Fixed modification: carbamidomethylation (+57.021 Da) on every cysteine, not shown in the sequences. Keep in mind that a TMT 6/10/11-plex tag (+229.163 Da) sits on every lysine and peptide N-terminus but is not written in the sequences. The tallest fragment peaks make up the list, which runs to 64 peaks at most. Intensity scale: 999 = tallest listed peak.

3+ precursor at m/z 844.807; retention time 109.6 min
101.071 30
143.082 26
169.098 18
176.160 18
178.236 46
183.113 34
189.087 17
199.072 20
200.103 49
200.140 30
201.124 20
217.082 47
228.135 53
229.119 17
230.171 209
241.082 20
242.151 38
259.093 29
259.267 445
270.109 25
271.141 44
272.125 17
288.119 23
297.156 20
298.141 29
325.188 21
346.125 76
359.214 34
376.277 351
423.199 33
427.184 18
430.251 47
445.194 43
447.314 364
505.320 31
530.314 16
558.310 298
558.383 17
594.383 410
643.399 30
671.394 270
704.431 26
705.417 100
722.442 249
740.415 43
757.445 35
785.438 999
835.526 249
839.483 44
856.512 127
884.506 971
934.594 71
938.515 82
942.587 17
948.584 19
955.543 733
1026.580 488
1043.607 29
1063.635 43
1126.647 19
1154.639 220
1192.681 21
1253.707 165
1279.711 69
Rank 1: EAQLNVAAQVSEEVLQFAK
Match probability: 0.99
Could also be: none found
Mods: only the fixed ones | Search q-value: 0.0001 | Source protein: D-3-phosphoglycerate dehydrogenase (serA, P35136) | Location: 283-301 | Neutral mass: 2531.399 Da | Order taken from the database: none
Peak identities: 376.277 [y1+] | 447.314 [y2+] | 594.383 [y3+] | 722.442 [y4+] | 835.526 [y5+] | 934.594 [y6+] | 1063.635 [y7+] | 1192.681 [y8+] | 1279.711 [y9+] | 359.214 [b1+] | 430.251 [b2+] | 558.310 [b3+] | 671.394 [b4+] | 785.438 [b5+] | 884.506 [b6+] | 955.543 [b7+] | 1026.580 [b8+] | 1154.639 [b9+] | 1253.707 [b10+] | 704.431 [y4-H2O+] | 705.417 [y4-NH3+] | 938.515 [b7-NH3+] | 530.314 [a3+] | 643.399 [a4+] | 757.445 [a5+] | 856.512 [a6+] | 1126.647 [a9+] | 143.082 [internal-AA] | 189.087 [internal-SE-CO] | 199.072 [internal-SE-H2O] | 200.103 [internal-AQ] | 200.140 [internal-LN-CO] | 201.124 [internal-EV-CO] | 217.082 [internal-SE] | 228.135 [internal-LN] | 229.119 [internal-EV] | 241.082 [internal-EE-H2O] | 242.151 [internal-QL] | 259.093 [internal-EE] | 271.141 [internal-AAQ] | 346.125 [internal-SEE] | 445.194 [internal-VSEE] | 101.071 [imm(Q)] | 230.171 [cleaved tag]

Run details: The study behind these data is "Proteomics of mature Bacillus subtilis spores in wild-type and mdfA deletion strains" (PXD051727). Sample source (organism): Bacillus subtilis PY79. Experimental condition: strain: PY79; material: mature spores; extract: high pH reversed-phase peptide fraction; fraction: 4. Protein digestion was performed with trypsin. What were the spectra measured on? Orbitrap Fusion.